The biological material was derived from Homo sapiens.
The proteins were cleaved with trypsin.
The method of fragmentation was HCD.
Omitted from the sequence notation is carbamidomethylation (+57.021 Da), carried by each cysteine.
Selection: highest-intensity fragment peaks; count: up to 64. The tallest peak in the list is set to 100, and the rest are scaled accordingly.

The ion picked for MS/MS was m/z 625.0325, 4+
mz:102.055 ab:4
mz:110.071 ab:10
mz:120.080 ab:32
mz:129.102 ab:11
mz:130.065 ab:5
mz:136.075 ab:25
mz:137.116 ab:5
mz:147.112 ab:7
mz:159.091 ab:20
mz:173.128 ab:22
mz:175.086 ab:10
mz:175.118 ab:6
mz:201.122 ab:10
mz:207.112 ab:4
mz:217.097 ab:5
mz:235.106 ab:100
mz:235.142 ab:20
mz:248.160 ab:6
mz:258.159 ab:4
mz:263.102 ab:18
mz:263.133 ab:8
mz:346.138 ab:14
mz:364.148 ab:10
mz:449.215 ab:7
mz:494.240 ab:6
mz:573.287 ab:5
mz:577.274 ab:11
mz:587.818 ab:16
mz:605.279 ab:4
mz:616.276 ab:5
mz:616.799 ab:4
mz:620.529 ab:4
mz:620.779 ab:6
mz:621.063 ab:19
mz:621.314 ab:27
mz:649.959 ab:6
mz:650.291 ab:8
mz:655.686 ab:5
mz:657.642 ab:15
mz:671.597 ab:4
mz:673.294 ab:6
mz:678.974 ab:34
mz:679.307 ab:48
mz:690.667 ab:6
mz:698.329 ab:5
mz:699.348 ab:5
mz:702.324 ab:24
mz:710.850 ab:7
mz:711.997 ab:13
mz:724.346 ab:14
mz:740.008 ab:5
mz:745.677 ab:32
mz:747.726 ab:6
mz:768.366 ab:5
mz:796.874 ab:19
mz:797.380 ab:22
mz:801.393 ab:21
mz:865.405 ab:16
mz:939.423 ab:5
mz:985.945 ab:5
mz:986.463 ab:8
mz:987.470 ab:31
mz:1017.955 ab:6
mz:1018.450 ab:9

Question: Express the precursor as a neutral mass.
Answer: From (m/z − 1.00728) × 4 we get 2496.101 Da.

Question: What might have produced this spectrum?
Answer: DFTVSAM[+15.9949]HGDMDQKERDVIMR
Certainty: confident, 99%
Lower-ranked matches: none

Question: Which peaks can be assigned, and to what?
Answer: y1 at 175.118, y9²⁺ at 587.818, y11²⁺ at 710.850, y12²⁺ at 768.366, y13²⁺ at 796.874, y14²⁺ at 865.405, y14³⁺ at 577.274, y16³⁺ at 649.959, y17²⁺ at 1017.955, y17³⁺ at 678.974, y18³⁺ at 711.997, y19³⁺ at 745.677, b2 at 263.102, b3 at 364.148, b3-H2O at 346.138, a2 at 235.106, precursor-H2O⁴⁺ at 620.529, precursor-NH3⁴⁺ at 620.779, int TV-CO at 173.128, int TV at 201.122, immonium E at 102.055, immonium H at 110.071, immonium F at 120.080, y16³⁺ isotope at 650.291, y17³⁺ isotope at 679.307, y13²⁺ isotope at 797.380, y17²⁺ isotope at 1018.450